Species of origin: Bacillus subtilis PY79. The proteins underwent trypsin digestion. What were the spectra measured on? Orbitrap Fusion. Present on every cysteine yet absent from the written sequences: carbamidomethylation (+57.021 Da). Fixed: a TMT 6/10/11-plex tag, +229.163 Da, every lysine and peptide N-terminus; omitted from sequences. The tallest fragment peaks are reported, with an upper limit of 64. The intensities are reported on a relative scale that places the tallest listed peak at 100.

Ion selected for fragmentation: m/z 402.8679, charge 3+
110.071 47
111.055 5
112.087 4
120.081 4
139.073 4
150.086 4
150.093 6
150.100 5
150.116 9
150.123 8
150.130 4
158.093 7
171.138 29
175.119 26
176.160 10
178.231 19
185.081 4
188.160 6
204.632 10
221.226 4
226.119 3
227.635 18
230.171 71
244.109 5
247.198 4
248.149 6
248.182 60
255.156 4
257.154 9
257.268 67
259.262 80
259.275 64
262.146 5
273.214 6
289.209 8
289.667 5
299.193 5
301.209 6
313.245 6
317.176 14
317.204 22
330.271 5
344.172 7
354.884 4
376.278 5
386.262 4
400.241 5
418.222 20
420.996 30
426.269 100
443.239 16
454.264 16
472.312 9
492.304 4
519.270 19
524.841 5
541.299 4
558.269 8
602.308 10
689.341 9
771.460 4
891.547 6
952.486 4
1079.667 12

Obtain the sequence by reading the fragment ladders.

Precursor neutral mass is 1205.582 Da (m/z 402.8679, charge state 3+).

y ladder (C-terminus first), start = water + proton (19.018):
y1 175.119: +156.101 = R
y3 418.222: +243.103 = a gap that could be D + Q, or E + N, or G + W
y4 519.270: +101.048 = T
Interval from the last y ion to the full peptide (MH+): 687.32 = an unread stretch

b-ion ladder, read starting at the N-terminus, from a single proton (1.007):
b1 317.204: +316.197 = S with the terminal +229.16
b2 454.264: +137.060 = H
b3 541.299: +87.035 = S

Joining the ladders at b 541.299 and y 519.270: 147.03 = M(+15.99)

These steps get as far as SHSM[Oxidation]T<243.103>R, leaving the gaps open.

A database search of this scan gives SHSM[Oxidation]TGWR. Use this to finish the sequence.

GW weighs 243.101, for the gap of 243.103.
The whole peptide comes to 1205.581 Da, against 1205.582 measured.

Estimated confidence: almost certain
Labelled peaks:
imm(H)	110.07
imm(R-NH3)	112.09
y1-NH3+	158.09
y1+	175.12
b2++	227.64
cleaved tag	230.17
b3-H2O++	262.15
a1+	289.21
b1+	317.20
y2-NH3+	344.17
y3+	418.22
a2+	426.27
b2+	454.26
y4+	519.27
b3+	541.30
y5-CH4SO+	602.31
y6-CH4SO+	689.34